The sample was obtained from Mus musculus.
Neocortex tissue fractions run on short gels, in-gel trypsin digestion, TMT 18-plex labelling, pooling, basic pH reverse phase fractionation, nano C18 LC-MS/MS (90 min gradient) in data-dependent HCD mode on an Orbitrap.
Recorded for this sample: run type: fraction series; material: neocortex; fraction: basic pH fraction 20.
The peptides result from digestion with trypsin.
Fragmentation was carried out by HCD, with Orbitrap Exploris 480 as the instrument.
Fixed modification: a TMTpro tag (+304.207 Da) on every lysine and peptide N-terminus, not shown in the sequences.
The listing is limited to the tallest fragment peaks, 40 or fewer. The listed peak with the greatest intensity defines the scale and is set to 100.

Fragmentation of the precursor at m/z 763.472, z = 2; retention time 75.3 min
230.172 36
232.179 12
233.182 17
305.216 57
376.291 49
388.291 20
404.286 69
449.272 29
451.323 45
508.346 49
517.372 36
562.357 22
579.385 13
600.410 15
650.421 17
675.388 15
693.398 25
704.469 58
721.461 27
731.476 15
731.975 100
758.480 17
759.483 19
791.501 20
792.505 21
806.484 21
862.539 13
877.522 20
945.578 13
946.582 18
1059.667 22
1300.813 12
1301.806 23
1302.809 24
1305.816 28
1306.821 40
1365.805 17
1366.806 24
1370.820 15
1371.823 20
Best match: VLM(+15.99)ASPVGK
Reliability: firm
Chemical formula: C56[13C]14H122N12[15N]4O18S
Theoretical neutral mass: 1524.9195 Da
Matched intensity: 41%
Bonds covered: 7 of 8
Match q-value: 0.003
Protein: Importin-4 (Ipo4, Q8VI75)
Protein positions: 969-977
Taxon: Mus musculus
Stretches of unproven order: P6-V7
Ion assignments:
305.216: whole tag
376.291: a1
404.286: b1
451.323: y1
508.346: y2
517.372: b2
600.410: b3-CH4SO
704.469: y4
731.476: p-CH4SO(2+)
758.480: b5-CH4SO
791.501: y5
862.539: y6
945.578: y7-CH4SO